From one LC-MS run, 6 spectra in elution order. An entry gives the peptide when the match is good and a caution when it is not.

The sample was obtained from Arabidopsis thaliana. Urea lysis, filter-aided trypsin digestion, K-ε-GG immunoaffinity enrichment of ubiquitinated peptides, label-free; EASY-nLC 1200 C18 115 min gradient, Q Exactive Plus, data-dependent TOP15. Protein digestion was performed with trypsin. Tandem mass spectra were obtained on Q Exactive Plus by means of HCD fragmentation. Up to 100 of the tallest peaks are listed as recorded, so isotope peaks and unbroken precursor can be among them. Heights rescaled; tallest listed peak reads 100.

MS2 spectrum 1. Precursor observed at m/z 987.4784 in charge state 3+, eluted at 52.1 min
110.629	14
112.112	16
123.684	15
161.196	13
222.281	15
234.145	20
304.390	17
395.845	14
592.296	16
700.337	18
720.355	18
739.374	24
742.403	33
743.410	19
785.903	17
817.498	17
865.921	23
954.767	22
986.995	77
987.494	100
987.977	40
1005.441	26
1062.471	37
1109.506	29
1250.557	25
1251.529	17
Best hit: EK[+114.0429]LASVPSGGGGGVAVASATSGGGGGGGASAAESK via the M+1 peak (prob. 60%); or anything else (prob. 40%)
Peak labels: 234.145 [y2] | 592.296 [y6] | 720.355 [y8] | 742.403 [b6] | 743.410 [b6 M+1] | 865.921 [y22-H2O 2+] | 1005.441 [y13] | 1062.471 [y14] | 1109.506 [y29 2+] | 1250.557 [y16]

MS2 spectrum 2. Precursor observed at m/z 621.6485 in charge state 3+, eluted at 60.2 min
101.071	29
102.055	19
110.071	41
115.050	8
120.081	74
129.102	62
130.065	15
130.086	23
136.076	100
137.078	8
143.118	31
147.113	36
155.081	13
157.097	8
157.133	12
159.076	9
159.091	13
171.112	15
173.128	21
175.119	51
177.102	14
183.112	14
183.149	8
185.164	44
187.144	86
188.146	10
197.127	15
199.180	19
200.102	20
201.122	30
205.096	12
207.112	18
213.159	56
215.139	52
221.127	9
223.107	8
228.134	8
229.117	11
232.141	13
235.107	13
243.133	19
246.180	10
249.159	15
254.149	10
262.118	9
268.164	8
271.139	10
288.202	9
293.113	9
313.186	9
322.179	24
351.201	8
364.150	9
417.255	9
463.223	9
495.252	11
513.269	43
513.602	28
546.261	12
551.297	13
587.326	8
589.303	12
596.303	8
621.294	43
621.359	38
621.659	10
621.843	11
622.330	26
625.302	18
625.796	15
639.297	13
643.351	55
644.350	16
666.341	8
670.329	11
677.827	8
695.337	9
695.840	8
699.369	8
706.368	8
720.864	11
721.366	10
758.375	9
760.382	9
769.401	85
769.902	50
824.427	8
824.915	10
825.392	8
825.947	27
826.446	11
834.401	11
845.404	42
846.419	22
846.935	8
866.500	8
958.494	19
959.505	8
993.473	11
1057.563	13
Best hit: ELAQAYEVLSDPEK[+114.0429]R via the M+1 peak (prob. 99%)
Theoretical neutral mass: 1860.9218 Da
Residues whose order the peaks leave open: E1-L2, A3-A5, Y6-E7, P12-E13
Peak labels: 101.071 [Imm-Q] | 102.055 [a1] | 136.076 [Imm-Y] | 137.078 [Imm-Y M+1] | 175.119 [y1] | 215.139 [a2] | 243.133 [b2] | 271.139 [internal AQA] | 313.186 [internal LAQ] | 322.179 [y4 2+] | 364.150 [internal AYE] | 417.255 [y2] | 495.252 [b5-H2O] | 513.269 [b5] | 643.351 [y4] | 644.350 [y4 M+1] | 758.375 [y5] | 845.404 [y6] | 958.494 [y7] | 959.505 [y7 M+1] | 1057.563 [y8]

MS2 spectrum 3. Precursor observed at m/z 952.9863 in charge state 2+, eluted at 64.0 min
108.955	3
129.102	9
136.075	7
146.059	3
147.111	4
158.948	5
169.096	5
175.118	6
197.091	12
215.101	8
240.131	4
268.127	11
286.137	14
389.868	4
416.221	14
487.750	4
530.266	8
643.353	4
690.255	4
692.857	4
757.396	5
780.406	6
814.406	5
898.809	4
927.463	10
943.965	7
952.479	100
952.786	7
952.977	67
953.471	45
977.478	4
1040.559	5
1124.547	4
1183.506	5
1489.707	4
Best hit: YLDEK[+114.0429]TIFHLNPSGR via the M+1 peak (prob. 99%)
Theoretical neutral mass: 1902.9588 Da
Residues whose order the peaks leave open: Y1-L2, D3-T6, P12-G14
Peak labels: 136.075 [Imm-Y] | 175.118 [y1] | 416.221 [y4] | 530.266 [y5] | 643.353 [y6] | 780.406 [y7] | 814.406 [y13 2+] | 927.463 [y8] | 943.965 [parent-NH3 2+] | 952.479 [parent 2+] | 952.977 [parent 2+ M+1] | 953.471 [parent 2+ M+2] | 977.478 [b7] | 1040.559 [y9] | 1124.547 [b8]

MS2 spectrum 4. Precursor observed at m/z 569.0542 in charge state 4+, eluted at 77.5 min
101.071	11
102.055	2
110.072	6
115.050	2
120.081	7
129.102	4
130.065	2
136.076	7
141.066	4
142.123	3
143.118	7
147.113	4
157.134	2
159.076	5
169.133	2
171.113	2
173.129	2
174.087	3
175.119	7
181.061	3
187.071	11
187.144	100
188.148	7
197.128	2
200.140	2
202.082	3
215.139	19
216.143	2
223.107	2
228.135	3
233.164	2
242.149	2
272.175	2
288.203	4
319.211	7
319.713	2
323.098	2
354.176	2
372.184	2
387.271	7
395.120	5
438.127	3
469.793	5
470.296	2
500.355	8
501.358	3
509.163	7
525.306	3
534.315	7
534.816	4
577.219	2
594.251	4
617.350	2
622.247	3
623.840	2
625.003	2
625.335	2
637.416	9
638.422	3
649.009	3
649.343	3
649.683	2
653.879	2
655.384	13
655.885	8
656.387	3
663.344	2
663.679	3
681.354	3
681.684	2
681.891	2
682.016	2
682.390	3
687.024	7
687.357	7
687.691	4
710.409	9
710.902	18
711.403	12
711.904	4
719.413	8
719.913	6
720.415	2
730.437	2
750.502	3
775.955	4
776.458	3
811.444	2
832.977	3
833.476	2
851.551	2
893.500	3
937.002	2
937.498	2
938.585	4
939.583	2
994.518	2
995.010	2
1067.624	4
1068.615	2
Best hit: TLDDYNIQK[+114.0429]ESTLHLVLR via the M+1 peak (prob. 99%)
Theoretical neutral mass: 2271.1859 Da
Species: Arabidopsis thaliana
Residues whose order the peaks leave open: T1-L2, D3-Y5
Peak labels: 101.071 [Imm-Q] | 102.055 [Imm-E] | 110.072 [Imm-H] | 136.076 [Imm-Y] | 175.119 [y1] | 187.144 [a2] | 188.148 [a2 M+1] | 197.128 [b2-H2O] | 200.140 [internal NI-CO] | 215.139 [b2] | 216.143 [b2 M+1] | 228.135 [internal NI] | 242.149 [internal IQ] | 288.203 [y2] | 319.211 [y5 2+] | 319.713 [y5 2+ M+1] | 387.271 [y3] | 469.793 [y8 2+] | 470.296 [y8 2+ M+1] | 500.355 [y4] | 501.358 [y4 M+1] | 525.306 [y9-H2O 2+] | 534.315 [y9 2+] | 534.816 [y9 2+ M+1] | 637.416 [y5] | 638.422 [y5 M+1] | 655.384 [y10 2+] | 655.885 [y10 2+ M+1] | 656.387 [y10 2+ M+2] | 710.409 [y11-H2O 2+] | 710.902 [y11-NH3 2+] | 711.403 [y11-NH3 2+ M+1] | 711.904 [y11-NH3 2+ M+2] | 719.413 [y11 2+] | 719.913 [y11 2+ M+1] | 720.415 [y11 2+ M+2] | 750.502 [y6] | 775.955 [y12 2+] | 776.458 [y12 2+ M+1] | 832.977 [y13 2+] | 833.476 [y13 2+ M+1] | 851.551 [y7] | 938.585 [y8] | 939.583 [y8 M+1] | 1067.624 [y9]

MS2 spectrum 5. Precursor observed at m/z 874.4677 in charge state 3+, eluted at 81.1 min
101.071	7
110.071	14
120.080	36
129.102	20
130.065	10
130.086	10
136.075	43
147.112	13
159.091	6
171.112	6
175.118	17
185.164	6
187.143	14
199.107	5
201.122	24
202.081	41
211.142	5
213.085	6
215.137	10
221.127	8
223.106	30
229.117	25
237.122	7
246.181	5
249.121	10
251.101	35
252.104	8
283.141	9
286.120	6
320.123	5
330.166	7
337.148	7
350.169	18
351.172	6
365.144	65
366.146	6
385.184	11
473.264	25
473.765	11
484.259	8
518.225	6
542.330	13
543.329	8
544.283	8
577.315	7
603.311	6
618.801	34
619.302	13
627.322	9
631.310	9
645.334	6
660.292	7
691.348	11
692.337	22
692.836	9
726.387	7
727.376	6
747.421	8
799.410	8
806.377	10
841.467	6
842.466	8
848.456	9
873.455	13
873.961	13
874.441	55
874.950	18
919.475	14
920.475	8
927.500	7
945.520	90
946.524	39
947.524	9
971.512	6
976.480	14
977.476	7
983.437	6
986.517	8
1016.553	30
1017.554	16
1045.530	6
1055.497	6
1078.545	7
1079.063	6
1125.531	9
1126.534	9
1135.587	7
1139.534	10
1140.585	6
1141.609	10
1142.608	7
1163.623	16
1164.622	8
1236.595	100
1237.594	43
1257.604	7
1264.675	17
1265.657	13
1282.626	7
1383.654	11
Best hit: VETGMIK[+114.0429]PGMVVTFAPTGLTTEVK via the M+1 peak (prob. 99%)
Theoretical neutral mass: 2619.3652 Da
Residues whose order the peaks leave open: V1-E2, G4-M5, K7-V12, P16-T17, G18-L19, T20-E22
Peak labels: 120.080 [Imm-F] | 129.102 [y1-H2O] | 130.086 [y1-NH3] | 147.112 [y1] | 201.122 [a2] | 229.117 [b2] | 246.181 [y2] | 286.120 [internal PGM] | 330.166 [b3] | 473.264 [y9 2+] | 473.765 [y9 2+ M+1] | 484.259 [internal PGMVV] | 518.225 [b5] | 577.315 [y5] | 603.311 [a6] | 631.310 [b6] | 747.421 [y7] | 945.520 [y9] | 946.524 [y9 M+1] | 947.524 [y9 M+2] | 1016.553 [y10] | 1017.554 [y10 M+1] | 1163.623 [y11] | 1164.622 [y11 M+1] | 1264.675 [y12]

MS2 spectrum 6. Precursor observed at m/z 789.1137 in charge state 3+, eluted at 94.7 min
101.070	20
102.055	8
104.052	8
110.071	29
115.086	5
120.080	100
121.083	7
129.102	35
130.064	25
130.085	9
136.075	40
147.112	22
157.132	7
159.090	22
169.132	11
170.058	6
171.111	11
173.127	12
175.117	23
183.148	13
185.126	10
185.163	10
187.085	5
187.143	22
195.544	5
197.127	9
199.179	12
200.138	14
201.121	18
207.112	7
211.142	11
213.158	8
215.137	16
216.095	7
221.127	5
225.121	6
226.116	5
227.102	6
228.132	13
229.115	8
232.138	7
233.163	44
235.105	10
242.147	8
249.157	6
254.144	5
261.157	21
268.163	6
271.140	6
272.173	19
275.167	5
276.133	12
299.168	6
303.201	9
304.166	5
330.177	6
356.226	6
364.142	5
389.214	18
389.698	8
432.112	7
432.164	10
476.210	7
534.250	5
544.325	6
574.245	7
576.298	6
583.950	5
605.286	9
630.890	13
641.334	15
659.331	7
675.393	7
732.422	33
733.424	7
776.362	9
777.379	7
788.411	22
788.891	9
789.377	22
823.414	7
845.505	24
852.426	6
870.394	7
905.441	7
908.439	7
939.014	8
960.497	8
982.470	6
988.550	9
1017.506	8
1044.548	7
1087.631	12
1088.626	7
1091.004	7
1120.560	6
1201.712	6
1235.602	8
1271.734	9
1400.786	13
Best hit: LFQVEYAIEAIK[+114.0429]LGSTAIGVK via the M+1 peak (prob. 99%)
Theoretical neutral mass: 2363.3100 Da
Residues whose order the peaks leave open: L1-F2, E5-I8, A10-I11, S15-I18, G19-V20
Peak labels: 101.070 [Imm-Q] | 102.055 [Imm-E] | 120.080 [Imm-F] | 121.083 [Imm-F M+1] | 129.102 [y1-H2O] | 130.085 [y1-NH3] | 136.075 [Imm-Y] | 147.112 [y1] | 233.163 [a2] | 242.147 [internal AIG] | 261.157 [b2] | 303.201 [y3] | 389.214 [b3] | 544.325 [y10 2+] | 675.393 [y7] | 732.422 [y8] | 733.424 [y8 M+1] | 845.505 [y9] | 939.014 [y17 2+] | 988.550 [y18 2+] | 1087.631 [y10] | 1088.626 [y10 M+1] | 1271.734 [y12] | 1400.786 [y13]